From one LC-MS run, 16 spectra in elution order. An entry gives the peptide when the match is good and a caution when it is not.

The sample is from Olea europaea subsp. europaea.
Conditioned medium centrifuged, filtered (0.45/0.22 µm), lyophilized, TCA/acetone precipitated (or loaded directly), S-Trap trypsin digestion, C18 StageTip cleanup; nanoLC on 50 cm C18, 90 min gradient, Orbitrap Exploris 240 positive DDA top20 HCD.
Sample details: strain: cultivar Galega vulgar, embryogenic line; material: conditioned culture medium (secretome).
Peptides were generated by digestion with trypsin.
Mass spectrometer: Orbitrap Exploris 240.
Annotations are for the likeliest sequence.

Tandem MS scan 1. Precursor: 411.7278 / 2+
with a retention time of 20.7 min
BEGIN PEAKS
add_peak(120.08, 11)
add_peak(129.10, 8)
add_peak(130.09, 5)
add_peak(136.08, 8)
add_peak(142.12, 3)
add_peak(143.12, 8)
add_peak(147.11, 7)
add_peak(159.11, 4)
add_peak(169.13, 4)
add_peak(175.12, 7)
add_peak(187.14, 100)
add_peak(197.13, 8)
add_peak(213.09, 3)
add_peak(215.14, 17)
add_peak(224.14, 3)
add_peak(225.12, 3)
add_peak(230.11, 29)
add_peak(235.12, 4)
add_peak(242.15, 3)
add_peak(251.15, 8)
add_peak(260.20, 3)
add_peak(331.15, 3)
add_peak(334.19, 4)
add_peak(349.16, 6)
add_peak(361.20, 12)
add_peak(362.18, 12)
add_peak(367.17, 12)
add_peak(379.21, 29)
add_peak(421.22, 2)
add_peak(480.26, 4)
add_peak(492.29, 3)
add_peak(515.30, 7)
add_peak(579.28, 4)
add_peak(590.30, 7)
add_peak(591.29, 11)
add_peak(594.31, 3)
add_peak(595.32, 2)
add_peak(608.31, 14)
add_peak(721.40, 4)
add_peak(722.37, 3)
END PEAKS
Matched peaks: y2 +PN = 230.11, y3 +H = 367.17, y5 +QL = 608.31, y6 +L = 721.40, y6²⁺ = 361.20, b2 +TL = 215.14, y2-NH3 = 213.09, y3-H2O = 349.16, y5-NH3 = 591.29, b2-H2O = 197.13, a2 = 187.14, internal HP = 235.12, internal LQ = 242.15, internal LH = 251.15, internal QLH = 379.21, internal LQLH = 492.29
Match: TLQLHPN
Confidence in the match: very high
Lower-ranked matches: none
Intensity explained: 68%
Bonds covered: 4 of 6
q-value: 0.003
Taxon: Olea europaea
Observed mass: 821.441 Da
Termini: one end was not made by the enzyme

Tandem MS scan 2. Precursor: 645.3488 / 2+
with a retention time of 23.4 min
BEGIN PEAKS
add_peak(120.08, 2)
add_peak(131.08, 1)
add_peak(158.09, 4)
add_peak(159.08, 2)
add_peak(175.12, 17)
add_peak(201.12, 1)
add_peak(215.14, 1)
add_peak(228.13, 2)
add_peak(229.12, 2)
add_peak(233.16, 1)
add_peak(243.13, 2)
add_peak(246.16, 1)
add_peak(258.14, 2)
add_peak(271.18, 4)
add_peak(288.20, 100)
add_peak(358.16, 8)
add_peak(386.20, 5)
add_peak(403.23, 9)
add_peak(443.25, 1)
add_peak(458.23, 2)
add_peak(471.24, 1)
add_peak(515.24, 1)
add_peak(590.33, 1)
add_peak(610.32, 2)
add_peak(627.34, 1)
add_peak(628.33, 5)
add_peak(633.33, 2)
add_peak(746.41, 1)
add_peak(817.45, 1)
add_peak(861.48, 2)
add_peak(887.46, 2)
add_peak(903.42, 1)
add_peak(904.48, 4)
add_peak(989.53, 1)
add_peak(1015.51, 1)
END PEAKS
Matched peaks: y1 +R = 175.12, y2 +A = 246.16, y5 +SK(carb)E = 633.33, y6 +I = 746.41, y7 +A = 817.45, y8 +S = 904.48, b2 +SA = 159.08, b3 +V = 258.14, b4 +Q = 386.20, y1-NH3 = 158.09, y8-NH3 = 887.46, y9-NH3 = 1015.51, a2 = 131.08
Match: SAVQSAISK(carb)EAR
Confidence in the match: moderate
Lower-ranked matches: none
Observed mass: 1288.683 Da

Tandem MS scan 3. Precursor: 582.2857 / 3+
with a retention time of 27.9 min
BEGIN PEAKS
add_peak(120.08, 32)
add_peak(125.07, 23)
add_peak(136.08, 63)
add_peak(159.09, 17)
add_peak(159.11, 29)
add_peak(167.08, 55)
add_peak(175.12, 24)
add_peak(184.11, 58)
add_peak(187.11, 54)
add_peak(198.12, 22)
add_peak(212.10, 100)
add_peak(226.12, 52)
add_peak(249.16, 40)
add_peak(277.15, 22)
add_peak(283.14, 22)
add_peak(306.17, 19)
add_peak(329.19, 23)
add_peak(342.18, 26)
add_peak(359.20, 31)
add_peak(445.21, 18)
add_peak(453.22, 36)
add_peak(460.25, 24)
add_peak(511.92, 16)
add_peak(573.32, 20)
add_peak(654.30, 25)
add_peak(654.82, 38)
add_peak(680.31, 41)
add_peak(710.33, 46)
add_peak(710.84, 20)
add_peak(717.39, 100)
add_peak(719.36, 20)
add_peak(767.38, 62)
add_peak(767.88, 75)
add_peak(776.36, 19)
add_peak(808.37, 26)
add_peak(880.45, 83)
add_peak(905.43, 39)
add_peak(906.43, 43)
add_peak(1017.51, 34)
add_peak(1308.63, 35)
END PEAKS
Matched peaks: y1 +R = 175.12, y3 +PS = 359.20, y4 +T = 460.25, y7 +GSI = 717.39, y8 +Y = 880.45, y9 +H = 1017.51, y12 +GSF = 1308.63, y12²⁺ = 654.82, y14²⁺ +PQ = 767.38, y14³⁺ = 511.92, b2 +PN = 212.10, y3-NH3 = 342.18, b7-H2O = 710.33, a2 = 184.11, internal PQ-CO = 198.12, internal PQ = 226.12, internal PQG = 283.14, internal PQGSFH = 654.30, immonium F = 120.08, immonium Y = 136.08, y14²⁺ iso1 = 767.88
Match: PNPQGSFHYGSITPSR
Confidence in the match: very high
Lower-ranked matches: none
Intensity explained: 63%
Bonds covered: 8 of 15
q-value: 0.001
Taxon: Olea europaea
Observed mass: 1743.835 Da

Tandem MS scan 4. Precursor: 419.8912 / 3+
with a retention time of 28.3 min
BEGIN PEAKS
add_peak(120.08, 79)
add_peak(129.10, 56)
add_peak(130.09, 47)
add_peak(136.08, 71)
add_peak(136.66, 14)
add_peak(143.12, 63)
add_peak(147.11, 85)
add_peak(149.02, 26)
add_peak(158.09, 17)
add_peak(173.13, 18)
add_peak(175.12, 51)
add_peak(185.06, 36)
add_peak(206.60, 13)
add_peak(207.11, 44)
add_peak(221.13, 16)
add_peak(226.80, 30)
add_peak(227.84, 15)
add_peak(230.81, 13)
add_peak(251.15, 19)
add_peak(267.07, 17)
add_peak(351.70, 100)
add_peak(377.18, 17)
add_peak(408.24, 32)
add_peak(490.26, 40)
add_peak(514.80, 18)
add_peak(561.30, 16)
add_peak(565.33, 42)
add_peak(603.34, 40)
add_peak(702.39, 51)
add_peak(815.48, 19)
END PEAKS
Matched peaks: y1 +K = 147.11, y5 = 565.33, y6 +H = 702.39, y6²⁺ = 351.70, y7 +I = 815.48, y7²⁺ = 408.24, y10²⁺ +GGV = 514.80, y1-H2O = 129.10, y1-NH3 = 130.09, internal IH = 251.15, immonium F = 120.08
Match: DNGGVIHATFVK
Confidence in the match: high
Lower-ranked matches: none
Intensity explained: 50%
Bonds covered: 5 of 11
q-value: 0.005
Taxon: Olea europaea
Observed mass: 1256.652 Da

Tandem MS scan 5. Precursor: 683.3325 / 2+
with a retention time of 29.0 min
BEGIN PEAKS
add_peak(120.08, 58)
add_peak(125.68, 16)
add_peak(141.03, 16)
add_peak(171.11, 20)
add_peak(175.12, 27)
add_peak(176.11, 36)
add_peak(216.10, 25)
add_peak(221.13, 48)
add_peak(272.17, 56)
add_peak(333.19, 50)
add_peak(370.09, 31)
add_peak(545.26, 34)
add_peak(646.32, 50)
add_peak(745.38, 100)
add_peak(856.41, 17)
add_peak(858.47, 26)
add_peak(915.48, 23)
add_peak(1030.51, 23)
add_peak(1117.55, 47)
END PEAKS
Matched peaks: y1 +R = 175.12, y3 +GT = 333.19, y5 +PD = 545.26, y6 +T = 646.32, y7 +V = 745.38, y8 +I = 858.47, y9 +G = 915.48, y10 +D = 1030.51, y11 +S = 1117.55, a2 = 221.13, internal GI = 171.11, immonium F = 120.08
Match: FTSDGIVTPDGTR
Confidence in the match: very high
Lower-ranked matches: none
Intensity explained: 72%
Bonds covered: 9 of 12
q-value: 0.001
Taxon: Olea europaea
Observed mass: 1364.650 Da
Termini: one end was not made by the enzyme

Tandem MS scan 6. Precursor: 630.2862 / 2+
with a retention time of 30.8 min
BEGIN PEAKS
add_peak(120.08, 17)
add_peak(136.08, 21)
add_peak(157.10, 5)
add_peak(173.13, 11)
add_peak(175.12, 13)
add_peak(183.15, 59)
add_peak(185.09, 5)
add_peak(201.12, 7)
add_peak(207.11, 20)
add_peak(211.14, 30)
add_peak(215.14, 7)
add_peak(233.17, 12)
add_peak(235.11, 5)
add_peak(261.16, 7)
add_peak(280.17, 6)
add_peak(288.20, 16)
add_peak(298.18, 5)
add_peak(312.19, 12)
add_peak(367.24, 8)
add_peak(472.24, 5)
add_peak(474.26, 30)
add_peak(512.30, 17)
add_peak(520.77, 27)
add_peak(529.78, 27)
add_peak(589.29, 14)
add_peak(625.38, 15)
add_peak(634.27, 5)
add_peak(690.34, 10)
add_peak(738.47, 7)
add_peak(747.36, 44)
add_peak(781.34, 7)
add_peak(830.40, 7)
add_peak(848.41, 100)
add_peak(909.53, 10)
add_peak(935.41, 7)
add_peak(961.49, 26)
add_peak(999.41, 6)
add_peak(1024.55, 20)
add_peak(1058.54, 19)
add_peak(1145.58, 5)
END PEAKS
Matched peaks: y5 = 634.27, y6 +F = 781.34, y8 +AM(ox) = 999.41, b2 +IF = 261.16, y8-CH4SO = 935.41, a2 = 233.17, immonium F = 120.08
Match: IFAM(ox)FDEDQK
Confidence in the match: low
Lower-ranked matches: none
Observed mass: 1258.558 Da

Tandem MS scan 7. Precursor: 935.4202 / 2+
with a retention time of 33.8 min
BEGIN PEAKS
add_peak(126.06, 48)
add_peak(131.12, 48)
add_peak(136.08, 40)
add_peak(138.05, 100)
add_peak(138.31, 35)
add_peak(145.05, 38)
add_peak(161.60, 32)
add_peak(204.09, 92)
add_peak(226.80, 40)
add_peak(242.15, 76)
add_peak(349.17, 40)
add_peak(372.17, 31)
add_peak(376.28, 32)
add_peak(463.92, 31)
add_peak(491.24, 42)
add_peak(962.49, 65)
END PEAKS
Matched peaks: y3 +SDK = 349.17, y5 +AA = 491.24, b2 +IQ = 242.15, immonium Y = 136.08
Match: IQYSVNWNEEDAASDK picked at isotope +1
Confidence in the match: low
Lower-ranked matches: none
Observed mass: 1868.826 Da (M+1 peak)

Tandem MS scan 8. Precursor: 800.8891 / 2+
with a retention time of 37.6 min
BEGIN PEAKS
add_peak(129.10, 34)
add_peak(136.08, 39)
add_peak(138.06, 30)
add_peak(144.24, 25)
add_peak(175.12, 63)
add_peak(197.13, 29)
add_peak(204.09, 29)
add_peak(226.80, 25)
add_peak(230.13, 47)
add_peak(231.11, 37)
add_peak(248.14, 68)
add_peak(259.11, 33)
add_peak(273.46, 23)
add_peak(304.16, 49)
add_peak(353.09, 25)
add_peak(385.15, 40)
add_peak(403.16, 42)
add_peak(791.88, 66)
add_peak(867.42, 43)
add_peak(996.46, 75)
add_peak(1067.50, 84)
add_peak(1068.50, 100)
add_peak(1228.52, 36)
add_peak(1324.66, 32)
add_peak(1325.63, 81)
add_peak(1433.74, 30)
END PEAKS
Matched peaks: y1 +R = 175.12, y2 +E = 304.16, y7 = 867.42, y8 +E = 996.46, y9 +A = 1067.50, b10 = 1068.50, b2-NH3 = 259.11, b4-NH3 = 403.16, a2 = 248.14, immonium Y = 136.08
Match: QFGSLAEYTAVEER picked at isotope +1
Confidence in the match: very high
Lower-ranked matches: none
Intensity explained: 50%
Bonds covered: 6 of 13
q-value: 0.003
Taxon: Olea europaea
Observed mass: 1599.764 Da (M+1 peak)

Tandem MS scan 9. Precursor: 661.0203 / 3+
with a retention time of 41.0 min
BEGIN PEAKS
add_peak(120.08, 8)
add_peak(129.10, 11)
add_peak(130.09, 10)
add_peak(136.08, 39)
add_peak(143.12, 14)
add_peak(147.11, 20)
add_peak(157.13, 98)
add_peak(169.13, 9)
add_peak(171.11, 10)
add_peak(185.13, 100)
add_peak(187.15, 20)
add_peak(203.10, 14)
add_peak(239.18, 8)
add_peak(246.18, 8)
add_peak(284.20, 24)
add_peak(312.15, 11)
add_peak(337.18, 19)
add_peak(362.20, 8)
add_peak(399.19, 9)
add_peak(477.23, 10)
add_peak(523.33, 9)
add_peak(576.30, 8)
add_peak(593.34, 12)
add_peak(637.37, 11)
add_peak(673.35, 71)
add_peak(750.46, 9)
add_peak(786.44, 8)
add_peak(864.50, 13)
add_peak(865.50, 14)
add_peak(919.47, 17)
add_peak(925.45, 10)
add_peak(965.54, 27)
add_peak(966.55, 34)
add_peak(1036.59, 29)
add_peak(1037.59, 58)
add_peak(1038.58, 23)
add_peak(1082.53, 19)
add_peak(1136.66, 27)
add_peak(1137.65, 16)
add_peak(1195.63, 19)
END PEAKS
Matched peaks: y1 +K = 147.11, y4 +SAG = 362.20, y5 +D = 477.23, y6 +V = 576.30, y7 +P = 673.35, y7²⁺ = 337.18, y8 +I = 786.44, b5 = 593.34, b8 +PNN(deam) = 919.47, b9 +Y = 1082.53, y1-H2O = 129.10, y1-NH3 = 130.09, a2 = 187.15, internal PVD = 312.15, internal PVDS = 399.19, immonium Y = 136.08
Match: TLQLHPNN(deam)YLIPVDSAGK
Confidence in the match: low
Lower-ranked matches: TLQLHPN(deam)NYLIPVDSAGK [very low]
The doubt is over which residue is modified.
Taxon: Olea europaea
Observed mass: 1980.039 Da

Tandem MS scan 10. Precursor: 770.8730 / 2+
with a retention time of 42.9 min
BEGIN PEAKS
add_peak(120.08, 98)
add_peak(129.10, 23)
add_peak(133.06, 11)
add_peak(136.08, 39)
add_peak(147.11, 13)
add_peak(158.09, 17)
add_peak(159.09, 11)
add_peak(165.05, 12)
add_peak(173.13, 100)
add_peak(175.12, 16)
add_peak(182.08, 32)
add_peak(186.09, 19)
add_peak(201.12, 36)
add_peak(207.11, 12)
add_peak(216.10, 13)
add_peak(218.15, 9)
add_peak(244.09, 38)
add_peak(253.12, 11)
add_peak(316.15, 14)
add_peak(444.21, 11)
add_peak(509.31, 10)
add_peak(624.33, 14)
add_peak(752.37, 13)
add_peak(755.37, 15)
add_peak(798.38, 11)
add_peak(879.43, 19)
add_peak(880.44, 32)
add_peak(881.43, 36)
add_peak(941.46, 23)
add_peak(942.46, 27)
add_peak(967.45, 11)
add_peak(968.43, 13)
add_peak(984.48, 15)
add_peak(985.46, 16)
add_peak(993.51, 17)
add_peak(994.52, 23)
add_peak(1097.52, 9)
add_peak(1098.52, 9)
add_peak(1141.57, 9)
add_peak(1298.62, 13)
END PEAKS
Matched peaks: none
Match: unassigned
Observed mass: 1539.731 Da

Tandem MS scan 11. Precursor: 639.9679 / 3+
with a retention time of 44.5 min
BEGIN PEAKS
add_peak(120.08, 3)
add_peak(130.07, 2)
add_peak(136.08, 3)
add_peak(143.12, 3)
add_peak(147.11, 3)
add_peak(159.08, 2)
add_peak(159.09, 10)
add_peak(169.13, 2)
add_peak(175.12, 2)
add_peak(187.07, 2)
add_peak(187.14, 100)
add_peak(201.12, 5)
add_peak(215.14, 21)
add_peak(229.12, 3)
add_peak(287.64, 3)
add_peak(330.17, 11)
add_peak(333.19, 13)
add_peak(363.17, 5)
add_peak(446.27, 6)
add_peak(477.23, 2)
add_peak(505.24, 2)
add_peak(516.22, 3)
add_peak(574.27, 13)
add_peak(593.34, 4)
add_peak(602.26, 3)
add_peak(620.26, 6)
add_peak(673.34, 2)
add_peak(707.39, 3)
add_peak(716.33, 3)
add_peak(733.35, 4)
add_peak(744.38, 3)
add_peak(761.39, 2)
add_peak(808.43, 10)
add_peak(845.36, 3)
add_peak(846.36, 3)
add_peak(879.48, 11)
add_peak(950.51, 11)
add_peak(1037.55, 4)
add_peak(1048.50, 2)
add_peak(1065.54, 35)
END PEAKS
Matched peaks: y1 +R = 175.12, y6 = 574.27, y6²⁺ = 287.64, y7 +V = 673.34, y8 +A = 744.38, b7 = 845.36, immonium Y = 136.08, immonium W = 159.09, b7 iso1 = 846.36
Match: NNC(cam)PYPVWAAAVPGGGMR picked at isotope +1
Confidence in the match: moderate
Lower-ranked matches: none
Observed mass: 1916.882 Da (M+1 peak)

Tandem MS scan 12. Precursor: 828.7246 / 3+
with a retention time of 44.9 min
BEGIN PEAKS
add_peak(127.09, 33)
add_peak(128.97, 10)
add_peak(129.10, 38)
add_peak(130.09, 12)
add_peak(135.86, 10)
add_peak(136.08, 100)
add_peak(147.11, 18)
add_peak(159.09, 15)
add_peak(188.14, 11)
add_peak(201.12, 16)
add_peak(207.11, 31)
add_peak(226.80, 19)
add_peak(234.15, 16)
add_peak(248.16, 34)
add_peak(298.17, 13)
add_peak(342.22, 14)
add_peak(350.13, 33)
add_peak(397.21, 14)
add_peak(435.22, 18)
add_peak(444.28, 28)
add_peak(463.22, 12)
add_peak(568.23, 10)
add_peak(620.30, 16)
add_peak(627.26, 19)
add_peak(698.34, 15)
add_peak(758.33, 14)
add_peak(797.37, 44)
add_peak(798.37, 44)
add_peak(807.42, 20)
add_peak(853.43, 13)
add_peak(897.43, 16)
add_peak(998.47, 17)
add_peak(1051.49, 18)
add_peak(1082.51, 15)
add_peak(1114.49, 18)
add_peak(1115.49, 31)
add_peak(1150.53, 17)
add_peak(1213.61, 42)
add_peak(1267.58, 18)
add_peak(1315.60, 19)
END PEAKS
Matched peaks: y1 +K = 147.11, y2 +S = 234.15, y3 +Y = 397.21, y5 +DD = 627.26, y7 +GI = 797.37, b3 +YAD = 350.13, b4 +L = 463.22, y1-H2O = 129.10, y1-NH3 = 130.09, a2 = 207.11, a4 = 435.22, internal PDKDLE = 698.34, immonium Y = 136.08, y7 iso1 = 798.37
Match: YADLYPDKDLEYTVGIDDYSK picked at isotope +1
Confidence in the match: high
Lower-ranked matches: none
Intensity explained: 46%
Bonds covered: 7 of 20
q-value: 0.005
Observed mass: 2483.152 Da (M+1 peak)

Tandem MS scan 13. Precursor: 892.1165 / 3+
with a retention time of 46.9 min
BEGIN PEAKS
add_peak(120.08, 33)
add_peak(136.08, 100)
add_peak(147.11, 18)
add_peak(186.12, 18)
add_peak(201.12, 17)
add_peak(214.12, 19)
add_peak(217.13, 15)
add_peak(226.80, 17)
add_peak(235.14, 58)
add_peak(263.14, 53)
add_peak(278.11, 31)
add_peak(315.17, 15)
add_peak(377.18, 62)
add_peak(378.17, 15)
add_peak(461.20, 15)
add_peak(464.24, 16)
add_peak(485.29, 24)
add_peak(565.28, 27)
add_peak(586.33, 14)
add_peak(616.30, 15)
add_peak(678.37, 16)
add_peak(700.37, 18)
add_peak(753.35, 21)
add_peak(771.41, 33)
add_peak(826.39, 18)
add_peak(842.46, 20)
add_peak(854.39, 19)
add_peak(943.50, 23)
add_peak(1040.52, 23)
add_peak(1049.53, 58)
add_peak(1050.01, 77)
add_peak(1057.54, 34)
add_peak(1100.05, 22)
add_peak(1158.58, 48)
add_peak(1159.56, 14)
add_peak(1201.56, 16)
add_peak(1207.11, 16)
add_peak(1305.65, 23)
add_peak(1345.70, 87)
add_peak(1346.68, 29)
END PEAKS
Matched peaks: y1 +K = 147.11, y4 +STE = 464.24, y5 +T = 565.28, y6 +L = 678.37, y13 = 1345.70, y19²⁺ = 1049.53, y20²⁺ +T = 1100.05, b2 +VY = 263.14, b3 +N = 377.18, y12-NH3²⁺ = 616.30, y19-H2O²⁺ = 1040.52, a2 = 235.14, internal NV-CO = 186.12, internal VT = 201.12, internal NV = 214.12, internal YN = 278.11, internal NVT = 315.17, immonium F = 120.08, immonium Y = 136.08
Match: VYNVTPFLEEHPGGDEVLLTSTEK
Confidence in the match: high
Lower-ranked matches: none
Intensity explained: 58%
Bonds covered: 9 of 23
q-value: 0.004
Observed mass: 2673.328 Da

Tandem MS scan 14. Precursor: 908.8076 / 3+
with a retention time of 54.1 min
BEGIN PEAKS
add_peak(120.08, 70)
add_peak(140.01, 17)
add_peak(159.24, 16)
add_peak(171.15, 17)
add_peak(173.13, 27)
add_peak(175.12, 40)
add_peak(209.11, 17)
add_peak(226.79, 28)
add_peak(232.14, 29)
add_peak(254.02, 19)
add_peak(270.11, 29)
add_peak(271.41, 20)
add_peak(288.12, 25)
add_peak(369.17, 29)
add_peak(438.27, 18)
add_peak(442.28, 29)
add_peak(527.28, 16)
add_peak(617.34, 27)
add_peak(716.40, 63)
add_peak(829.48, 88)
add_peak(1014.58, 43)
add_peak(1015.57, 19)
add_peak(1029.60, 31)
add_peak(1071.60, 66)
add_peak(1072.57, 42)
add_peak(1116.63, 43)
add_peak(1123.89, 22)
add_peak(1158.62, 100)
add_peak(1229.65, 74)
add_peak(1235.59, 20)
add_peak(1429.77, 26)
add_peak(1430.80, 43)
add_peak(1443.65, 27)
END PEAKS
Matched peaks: y1 +R = 175.12, y5 = 617.34, y6 +V = 716.40, y7 +I = 829.48, y9 +SL = 1029.60, y10 +S = 1116.63, b4-NH3 = 369.17, b16-NH3 = 1443.65, internal ESA-H2O = 270.11, internal ESA = 288.12, immonium F = 120.08
Match: AISNLAGGTSSVDESAFSSLIVQNTVR picked at isotope +1
Confidence in the match: low
Lower-ranked matches: AISN(deam)LAGGTSSVDESAFSSLIVQNTVR [very low]
The 1 Da shift has two readings: isotope or deamidation.
Observed mass: 2723.401 Da (M+1 peak)

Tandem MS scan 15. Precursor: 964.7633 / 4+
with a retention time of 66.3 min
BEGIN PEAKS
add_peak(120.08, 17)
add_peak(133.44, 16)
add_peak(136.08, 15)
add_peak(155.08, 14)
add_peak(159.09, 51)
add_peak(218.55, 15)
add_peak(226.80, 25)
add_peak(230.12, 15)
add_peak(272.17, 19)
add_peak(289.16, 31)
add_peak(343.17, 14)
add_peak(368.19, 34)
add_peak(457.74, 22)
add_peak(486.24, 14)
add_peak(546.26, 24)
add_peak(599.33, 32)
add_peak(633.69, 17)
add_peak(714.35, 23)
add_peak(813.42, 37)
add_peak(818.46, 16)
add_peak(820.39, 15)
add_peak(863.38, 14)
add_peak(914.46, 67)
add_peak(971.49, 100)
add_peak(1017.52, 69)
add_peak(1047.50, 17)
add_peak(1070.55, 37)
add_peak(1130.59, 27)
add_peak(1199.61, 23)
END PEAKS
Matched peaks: y2 +NR = 289.16, y5 +AAD = 546.26, y9 = 914.46, y9²⁺ = 457.74, y10 +G = 971.49, y10²⁺ = 486.24, y11 +V = 1070.55, b2 +GP = 155.08, internal PGVN = 368.19, immonium W = 159.09
Match: GPNSITPEVLKPDMIAPGVNILAGWSGAVGPTGLAADNR
Confidence in the match: low
Lower-ranked matches: none
Observed mass: 3855.024 Da

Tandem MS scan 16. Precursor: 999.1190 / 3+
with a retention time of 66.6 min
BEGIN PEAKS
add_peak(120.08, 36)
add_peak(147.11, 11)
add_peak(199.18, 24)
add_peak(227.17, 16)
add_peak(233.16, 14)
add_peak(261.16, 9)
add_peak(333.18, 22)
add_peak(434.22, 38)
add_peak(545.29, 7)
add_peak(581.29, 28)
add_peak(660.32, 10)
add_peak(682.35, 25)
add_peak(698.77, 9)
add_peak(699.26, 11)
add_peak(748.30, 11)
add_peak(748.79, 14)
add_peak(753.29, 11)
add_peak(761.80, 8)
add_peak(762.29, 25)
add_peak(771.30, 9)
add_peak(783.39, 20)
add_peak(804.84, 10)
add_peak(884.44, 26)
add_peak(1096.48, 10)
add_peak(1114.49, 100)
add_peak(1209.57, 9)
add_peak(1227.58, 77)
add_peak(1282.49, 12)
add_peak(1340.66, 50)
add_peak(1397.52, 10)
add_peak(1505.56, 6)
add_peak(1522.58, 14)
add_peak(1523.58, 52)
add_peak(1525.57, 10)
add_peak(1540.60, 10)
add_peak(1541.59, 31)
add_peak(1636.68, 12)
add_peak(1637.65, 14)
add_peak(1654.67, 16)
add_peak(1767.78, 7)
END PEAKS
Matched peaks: y1 +K = 147.11, y3 +GE = 333.18, y4 +T = 434.22, y5 +F = 581.29, y6 +T = 682.35, y7 +T = 783.39, y8 +T = 884.44, y10 +DD = 1114.49, y11 +L = 1227.58, y12 +L = 1340.66, b2 +LF = 261.16, b4 +FH = 545.29, b5 +D = 660.32, y10-H2O = 1096.48, y11-H2O = 1209.57, a2 = 233.16, internal IL-CO = 199.18, internal IL = 227.17, immonium F = 120.08
Match: LFFHDCFVNGCDGSILLDDTTTFTGEK
Confidence in the match: very high
Lower-ranked matches: none
Intensity explained: 64%
Bonds covered: 13 of 26
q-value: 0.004
Taxon: Olea europaea
Observed mass: 2994.335 Da